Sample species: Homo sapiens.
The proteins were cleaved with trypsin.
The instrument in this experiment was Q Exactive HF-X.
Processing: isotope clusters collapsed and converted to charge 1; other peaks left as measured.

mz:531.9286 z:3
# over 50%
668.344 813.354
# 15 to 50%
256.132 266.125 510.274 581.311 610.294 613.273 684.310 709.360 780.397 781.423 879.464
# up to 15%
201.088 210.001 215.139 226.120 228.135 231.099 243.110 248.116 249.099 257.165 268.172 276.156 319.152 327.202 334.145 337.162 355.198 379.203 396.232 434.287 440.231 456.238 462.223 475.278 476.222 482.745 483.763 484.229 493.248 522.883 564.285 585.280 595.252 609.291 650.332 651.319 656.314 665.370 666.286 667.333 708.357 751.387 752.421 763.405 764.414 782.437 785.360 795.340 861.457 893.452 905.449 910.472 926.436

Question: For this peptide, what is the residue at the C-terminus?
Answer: The residue is arginine (R).

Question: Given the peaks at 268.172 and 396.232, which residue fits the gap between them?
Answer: The spacing of 128.060 matches glutamine (Q), whose residue mass is 128.059.

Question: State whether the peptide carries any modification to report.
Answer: Yes, it bears a heavy SILAC label on R14.

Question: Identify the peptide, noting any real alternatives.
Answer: HQAFEAELSANQSR[+6.0201] (0.99)

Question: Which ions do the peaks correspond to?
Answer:
* 268.17 = y2
* 396.23 = y3
* 510.27 = y4
* 581.31 = y5
* 668.34 = y6
* 781.42 = y7
* 910.47 = y8
* 266.13 = b2
* 337.16 = b3
* 484.23 = b4
* 613.27 = b5
* 684.31 = b6
* 813.35 = b7
* 926.44 = b8
* 379.20 = y3-NH3
* 493.25 = y4-NH3
* 564.29 = y5-NH3
* 650.33 = y6-H2O
* 651.32 = y6-NH3
* 893.45 = y8-NH3
* 482.75 = y9-NH3^2
* 656.31 = y12-NH3^2
* 248.12 = b2-H2O
* 249.10 = b2-NH3
* 319.15 = b3-H2O
* 334.15 = b6-NH3^2
* 795.34 = b7-H2O
* 456.24 = a4
* 585.28 = a5
* 785.36 = a7
* 201.09 = internal-EA
* 243.11 = internal-NQ

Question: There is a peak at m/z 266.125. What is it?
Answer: You are looking at b2 at m/z 266.125, which corresponds to the first 2 residues (HQ), charge 1+.

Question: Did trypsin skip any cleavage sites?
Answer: No.